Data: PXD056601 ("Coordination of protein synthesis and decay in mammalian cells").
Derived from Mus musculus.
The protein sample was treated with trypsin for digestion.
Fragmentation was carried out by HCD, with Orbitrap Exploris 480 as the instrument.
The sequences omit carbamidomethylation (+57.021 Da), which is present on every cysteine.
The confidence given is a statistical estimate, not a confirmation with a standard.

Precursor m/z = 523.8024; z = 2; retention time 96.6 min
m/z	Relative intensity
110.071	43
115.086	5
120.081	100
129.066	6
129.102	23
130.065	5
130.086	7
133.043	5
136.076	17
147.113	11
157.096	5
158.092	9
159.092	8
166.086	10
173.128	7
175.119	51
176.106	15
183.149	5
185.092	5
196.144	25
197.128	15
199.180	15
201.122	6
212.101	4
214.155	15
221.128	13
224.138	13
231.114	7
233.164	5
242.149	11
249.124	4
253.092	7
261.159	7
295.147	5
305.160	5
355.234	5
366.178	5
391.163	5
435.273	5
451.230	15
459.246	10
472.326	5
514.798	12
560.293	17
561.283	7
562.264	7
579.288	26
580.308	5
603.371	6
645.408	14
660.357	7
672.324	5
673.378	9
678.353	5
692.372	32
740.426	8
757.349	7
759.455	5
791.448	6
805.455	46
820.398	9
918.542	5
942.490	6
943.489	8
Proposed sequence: QLLLQFER (confidence 99%)
Mods: none | Theoretical neutral mass: 1045.5920 Da | Bond coverage: 6 of 7 | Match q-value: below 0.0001 | Protein: Phosphatidylinositol 4-kinase type 2-alpha (Pi4k2a, Q2TBE6) | Protein's organism: Mus musculus | Precursor neutral mass: 1045.590 Da | Stretches of unproven order: F6-E7
Assignments: 120.081 is imm F; 158.092 is y1-NH3+; 175.119 is y1+; 214.155 is a2+; 224.138 is b2-H2O+; 242.149 is b2+; 355.234 is b3+; 451.230 is y3+; 514.798 is parent-H2O++; 561.283 is y4-H2O+; 562.264 is y4-NH3+; 579.288 is y4+; 692.372 is y5+; 805.455 is y6+; 918.542 is y7+